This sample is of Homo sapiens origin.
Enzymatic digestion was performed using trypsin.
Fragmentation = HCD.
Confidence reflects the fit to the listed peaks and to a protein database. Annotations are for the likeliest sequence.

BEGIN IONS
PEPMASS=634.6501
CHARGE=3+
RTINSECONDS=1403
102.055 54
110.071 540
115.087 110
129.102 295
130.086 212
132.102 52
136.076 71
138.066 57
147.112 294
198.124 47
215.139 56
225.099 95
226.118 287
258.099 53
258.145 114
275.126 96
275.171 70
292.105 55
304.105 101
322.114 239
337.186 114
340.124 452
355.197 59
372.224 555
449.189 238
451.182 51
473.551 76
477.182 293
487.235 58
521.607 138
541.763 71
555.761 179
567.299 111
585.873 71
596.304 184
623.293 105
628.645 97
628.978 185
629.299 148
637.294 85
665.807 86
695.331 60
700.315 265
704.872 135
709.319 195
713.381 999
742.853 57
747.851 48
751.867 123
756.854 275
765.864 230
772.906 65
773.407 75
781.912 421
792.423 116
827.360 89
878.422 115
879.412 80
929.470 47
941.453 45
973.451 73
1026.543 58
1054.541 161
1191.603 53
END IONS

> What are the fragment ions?
y_1+ +K = 147.112, y_2+ +Q = 275.171, y_3+ +P = 372.224, y_7+ = 792.423, y_13++ = 713.381, y_14++ +H = 781.912, y_14+++ = 521.607, y_15+++ +H = 567.299, y_16+++ +S = 596.304, b_3+ +DSH = 340.124, b_4+ +H = 477.182, b_9+ = 973.451, b_9++ = 487.235, b_10++ +H = 555.761, b_11++ +Y = 637.294, b_12++ +G = 665.807, b_13++ +S = 709.319, b_14++ +L = 765.864, b_16++ +PQ = 878.422, y_1-H2O+ = 129.102, y_1-NH3+ = 130.086, y_2-NH3+ = 258.145, y_3-NH3+ = 355.197, y_13-NH3++ = 704.872, y_14-H2O++ = 772.906, y_14-NH3++ = 773.407, b_3-H2O+ = 322.114, b_13-H2O++ = 700.315, b_14-H2O++ = 756.854, a_4+ = 449.189, precursor-H2O+++ = 628.645, precursor-NH3+++ = 628.978, PQ-CO internal = 198.124, SH internal = 225.099, PQ internal = 226.118, HH internal = 275.126, imm(H) = 110.071, imm(Y) = 136.076

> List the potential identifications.
1. DSHHPARTAHYGSLPQK (high, 99%)